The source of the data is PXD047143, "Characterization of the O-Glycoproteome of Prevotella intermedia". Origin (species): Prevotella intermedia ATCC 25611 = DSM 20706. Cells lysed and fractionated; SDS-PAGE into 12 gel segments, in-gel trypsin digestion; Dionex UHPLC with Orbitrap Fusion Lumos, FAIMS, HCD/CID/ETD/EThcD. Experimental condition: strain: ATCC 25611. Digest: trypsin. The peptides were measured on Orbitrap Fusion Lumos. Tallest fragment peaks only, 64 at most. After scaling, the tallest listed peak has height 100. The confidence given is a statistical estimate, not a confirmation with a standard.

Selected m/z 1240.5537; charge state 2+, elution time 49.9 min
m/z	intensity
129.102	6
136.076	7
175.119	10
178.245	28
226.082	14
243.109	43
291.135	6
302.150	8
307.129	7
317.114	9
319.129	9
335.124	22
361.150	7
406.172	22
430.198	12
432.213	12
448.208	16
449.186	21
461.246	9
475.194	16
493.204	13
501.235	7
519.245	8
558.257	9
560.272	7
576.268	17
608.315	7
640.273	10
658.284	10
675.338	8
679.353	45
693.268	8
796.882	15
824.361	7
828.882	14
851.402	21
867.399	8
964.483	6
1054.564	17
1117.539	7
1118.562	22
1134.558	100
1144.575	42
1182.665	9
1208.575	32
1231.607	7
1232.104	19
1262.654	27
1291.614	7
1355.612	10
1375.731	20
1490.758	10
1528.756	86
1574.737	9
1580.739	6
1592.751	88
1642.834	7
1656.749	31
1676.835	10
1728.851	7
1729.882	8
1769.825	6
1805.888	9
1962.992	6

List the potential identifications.
1) NQYSMSLPGFM[Oxidation]PM[Oxidation]IGDAFGQTR (99%)

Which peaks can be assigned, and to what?
136.076: Y immonium, 175.119: y1, 226.082: b2-NH3, 243.109: b2, 302.150: int. PGF, 406.172: b3, 449.186: int. PGFM[Oxidation], 461.246: y4, 475.194: b4-H2O, 493.204: b4, 608.315: y5, 679.353: y6, 693.268: b6-H2O, 796.882: y15-CH4SO++, 824.361: b7, 828.882: y15++, 851.402: y8, 964.483: y9, 1144.575: y11-CH4SO, 1208.575: y11, 1291.614: y12-CH4SO, 1355.612: y12, 1592.751: y15-CH4SO, 1656.749: y15, 1769.825: y16